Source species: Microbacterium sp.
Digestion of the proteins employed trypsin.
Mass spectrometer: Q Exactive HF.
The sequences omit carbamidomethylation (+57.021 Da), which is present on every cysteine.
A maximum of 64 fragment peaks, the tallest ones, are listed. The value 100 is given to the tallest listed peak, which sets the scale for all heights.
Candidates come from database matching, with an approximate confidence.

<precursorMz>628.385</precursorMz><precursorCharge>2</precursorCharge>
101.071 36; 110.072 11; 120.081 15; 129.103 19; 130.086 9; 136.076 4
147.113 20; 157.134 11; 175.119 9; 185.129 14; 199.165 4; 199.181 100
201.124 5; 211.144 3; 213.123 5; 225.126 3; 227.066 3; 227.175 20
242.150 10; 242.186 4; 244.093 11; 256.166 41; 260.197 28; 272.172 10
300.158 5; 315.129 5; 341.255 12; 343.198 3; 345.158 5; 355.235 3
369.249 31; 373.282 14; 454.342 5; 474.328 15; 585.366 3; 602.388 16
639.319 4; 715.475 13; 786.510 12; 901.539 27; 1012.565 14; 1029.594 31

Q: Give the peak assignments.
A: {"y(1) +K": 147.11, "y(2) +L": 260.20, "y(3) +L": 373.28, "y(4) +T": 474.33, "y(5) +Q": 602.39, "y(6) +L": 715.48, "y(7) +A": 786.51, "y(8) +D": 901.54, "y(9) +Q": 1029.59, "b(2) +LI": 227.18, "b(3) +Q": 355.24, "y(1)-H2O": 129.10, "y(1)-NH3": 130.09, "y(2)-H2O": 242.19, "y(5)-NH3": 585.37, "y(9)-NH3": 1012.57, "a(2)": 199.18, "internal AL-CO": 157.13, "internal AL": 185.13, "internal IQ": 242.15, "internal QD": 244.09, "internal DAL": 300.16, "internal QDA": 315.13, "internal LQT": 343.20, "imm(Q)": 101.07}

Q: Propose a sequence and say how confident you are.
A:
#1 LIQDALQTLLK - 99%

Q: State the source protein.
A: ABC transporter ATP-binding protein (PWF71_04830, A0AAJ5VCY7, Microbacterium maritypicum), residues 538 to 548 (not unique: other genes encoding it, 3).